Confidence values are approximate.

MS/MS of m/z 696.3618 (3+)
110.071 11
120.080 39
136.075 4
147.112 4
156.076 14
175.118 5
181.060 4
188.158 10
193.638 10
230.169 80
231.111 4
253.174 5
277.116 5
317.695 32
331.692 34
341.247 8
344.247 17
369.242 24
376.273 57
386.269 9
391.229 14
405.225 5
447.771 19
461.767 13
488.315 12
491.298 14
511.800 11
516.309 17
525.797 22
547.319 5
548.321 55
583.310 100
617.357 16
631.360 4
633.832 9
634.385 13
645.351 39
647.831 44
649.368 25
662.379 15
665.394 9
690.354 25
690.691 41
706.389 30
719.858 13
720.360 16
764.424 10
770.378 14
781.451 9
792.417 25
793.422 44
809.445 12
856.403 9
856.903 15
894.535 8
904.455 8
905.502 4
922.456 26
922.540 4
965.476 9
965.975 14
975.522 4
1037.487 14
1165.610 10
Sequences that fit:
- (tmt)-RFEFIQDESGTGDK(tmt) (0.99)
PTMs: a TMT 6/10/11-plex tag on the N-terminus and a TMT 6/10/11-plex tag on K14
Elemental formula: C86[13C]8H145N21[15N]2O30
Calculated mass: 2086.0737 Da
Error: -4.8 ppm
Matched intensity: 76%
Protein's organism: Rattus norvegicus
Order taken from the database: F2-E3
Interpreted peaks: imm(F) = 120.080; b1^2 = 193.638; whole tag = 230.169; internal FE = 277.116; b3^2 = 331.692; y1 = 376.273; b1 = 386.269; b4^2 = 405.225; b5^2 = 461.767; y2 = 491.298; b2-17 = 516.309; b6^2 = 525.797; y3 = 548.321; b7^2 = 583.310; y4-18 = 631.360; a3 = 634.385; b3-17 = 645.351; b8^2 = 647.831; y4 = 649.368; b3 = 662.379; parent-18^3 = 690.354; parent-17^3 = 690.691; y5 = 706.389; b10^2 = 719.858; b10^2 13C = 720.360; b11^2 = 770.378; a4 = 781.451; b4-17 = 792.417; y6 = 793.422; b4 = 809.445; b13^2 = 856.403; b13^2 13C = 856.903; y7-18 = 904.455; b5-17 = 905.502; y7 = 922.456; y8 = 1037.487; b7 = 1165.610

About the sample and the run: The study's record names Mus musculus and Rattus norvegicus. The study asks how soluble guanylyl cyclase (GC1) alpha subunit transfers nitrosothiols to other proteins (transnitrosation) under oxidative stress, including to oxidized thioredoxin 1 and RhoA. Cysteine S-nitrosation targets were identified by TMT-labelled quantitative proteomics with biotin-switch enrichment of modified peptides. Protease used: trypsin. For these measurements the instrument was Q Exactive HF.